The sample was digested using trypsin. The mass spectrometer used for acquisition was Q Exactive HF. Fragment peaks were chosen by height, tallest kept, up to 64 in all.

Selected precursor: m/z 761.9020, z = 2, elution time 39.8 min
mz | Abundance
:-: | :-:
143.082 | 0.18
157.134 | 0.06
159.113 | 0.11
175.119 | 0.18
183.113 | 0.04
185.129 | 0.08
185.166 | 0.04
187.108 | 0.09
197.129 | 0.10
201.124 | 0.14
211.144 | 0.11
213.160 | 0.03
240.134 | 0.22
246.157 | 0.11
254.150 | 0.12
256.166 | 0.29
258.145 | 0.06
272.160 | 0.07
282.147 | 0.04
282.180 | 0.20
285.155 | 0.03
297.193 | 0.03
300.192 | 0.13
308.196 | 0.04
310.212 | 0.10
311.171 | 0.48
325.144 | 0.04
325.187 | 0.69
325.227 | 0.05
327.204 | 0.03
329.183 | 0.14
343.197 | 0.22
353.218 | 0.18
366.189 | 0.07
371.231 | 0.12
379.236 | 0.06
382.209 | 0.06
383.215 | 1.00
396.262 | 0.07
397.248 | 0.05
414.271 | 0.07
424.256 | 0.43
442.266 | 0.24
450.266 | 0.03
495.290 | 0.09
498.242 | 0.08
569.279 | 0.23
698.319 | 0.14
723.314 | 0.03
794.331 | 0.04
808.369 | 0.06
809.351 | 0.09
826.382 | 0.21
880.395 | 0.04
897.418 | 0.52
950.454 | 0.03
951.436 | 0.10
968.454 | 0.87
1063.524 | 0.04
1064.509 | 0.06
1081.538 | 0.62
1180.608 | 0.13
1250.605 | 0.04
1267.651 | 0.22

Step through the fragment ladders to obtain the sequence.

The uncharged mass of the precursor at m/z 761.9020 (2+) is 1521.789 Da.

Reading the y ions from the C-terminus, with water plus a proton (19.018) as the start:
y1 175.119: +156.101 = R
y2 246.157: +71.038 = A
y3 383.215: +137.058 = H
y4 498.242: +115.027 = D
y5 569.279: +71.037 = A
y6 698.319: +129.040 = E
y7 826.382: +128.063 = Q
y8 897.418: +71.036 = A
y9 968.454: +71.036 = A
y10 1081.538: +113.084 = L/I
y11 1180.608: +99.070 = V
y12 1267.651: +87.043 = S
Going from the last y ion to the whole peptide (MH+): 255.15 = a gap, left open

With a proton (1.007) as the starting point, the b ladder from the N-terminus reads:
b2 143.082: +142.075 = perhaps A + A
b3 256.166: +113.084 = L/I
b4 343.197: +87.031 = S
b5 442.266: +99.069 = V

These steps get as far as [gap 142.075]LSVLAAQEADHAR, leaving the gaps open. Mass does not tell L from I, so L stands for either.

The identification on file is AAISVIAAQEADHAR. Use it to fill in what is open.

The gap of 142.075 is AA, calculated 142.074.
Total: 1521.790 Da calculated, 1521.789 Da from the precursor.

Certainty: firm, 99%
Marked peaks:
143.082,b2
157.134,int(AI-CO)
159.113,int(SV-CO)
175.119,y1
183.113,int(IS-H2O)
185.129,int(AI)
185.166,int(VI-CO)
187.108,int(SV)
201.124,int(IS)
213.160,int(VI)
246.157,y2
254.150,int(AIS-H2O)
256.166,b3
272.160,int(AIS)
282.180,int(ISV-H2O)
300.192,int(ISV)
325.187,b4-H2O
343.197,b4
366.189,y3-NH3
371.231,int(AISV)
383.215,y3
414.271,a5
424.256,b5-H2O
442.266,b5
498.242,y4
569.279,y5
698.319,y6
808.369,y7-H2O
809.351,y7-NH3
826.382,y7
880.395,y8-NH3
897.418,y8
951.436,y9-NH3
968.454,y9
1063.524,y10-H2O
1064.509,y10-NH3
1081.538,y10
1180.608,y11
1250.605,y12-NH3
1267.651,y12